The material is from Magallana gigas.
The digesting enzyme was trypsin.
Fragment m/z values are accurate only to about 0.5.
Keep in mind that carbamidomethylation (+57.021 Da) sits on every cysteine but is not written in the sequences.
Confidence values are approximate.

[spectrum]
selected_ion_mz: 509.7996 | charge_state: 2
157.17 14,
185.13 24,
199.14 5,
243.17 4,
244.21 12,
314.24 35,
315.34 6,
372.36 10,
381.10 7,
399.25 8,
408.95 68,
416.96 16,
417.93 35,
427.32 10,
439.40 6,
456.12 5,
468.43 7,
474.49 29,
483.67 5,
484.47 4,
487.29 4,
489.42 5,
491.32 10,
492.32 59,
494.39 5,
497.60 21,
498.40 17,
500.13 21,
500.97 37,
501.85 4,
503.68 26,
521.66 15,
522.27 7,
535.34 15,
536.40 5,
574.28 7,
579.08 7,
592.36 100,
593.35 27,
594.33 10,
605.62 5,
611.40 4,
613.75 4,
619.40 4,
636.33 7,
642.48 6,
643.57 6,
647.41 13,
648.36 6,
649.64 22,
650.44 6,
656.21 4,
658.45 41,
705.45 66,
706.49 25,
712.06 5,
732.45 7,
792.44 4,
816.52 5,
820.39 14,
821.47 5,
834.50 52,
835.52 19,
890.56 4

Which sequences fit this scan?
ALELGYKPK
Conf.: 99%
Alternatives: none close

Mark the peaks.
157.17 (a2), 185.13 (b2), 244.21 (y2), 314.24 (b3), 372.36 (y3), 399.25 (a4), 408.95 (y7-H2O++), 417.93 (y7++), 427.32 (b4), 474.49 (y8++), 500.97 (precursor-H2O++), 535.34 (y4), 536.40 (y4 13C), 592.36 (y5), 593.35 (y5 13C), 619.40 (a6), 647.41 (b6), 648.36 (b6 13C), 705.45 (y6), 706.49 (y6 13C), 816.52 (y7-H2O), 834.50 (y7), 835.52 (y7 13C)

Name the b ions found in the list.
b2, b3, b4 and b6.

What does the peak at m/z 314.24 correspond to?
That's b3 at m/z 314.24, in other words the first 3 residues (ALE), charge 1+.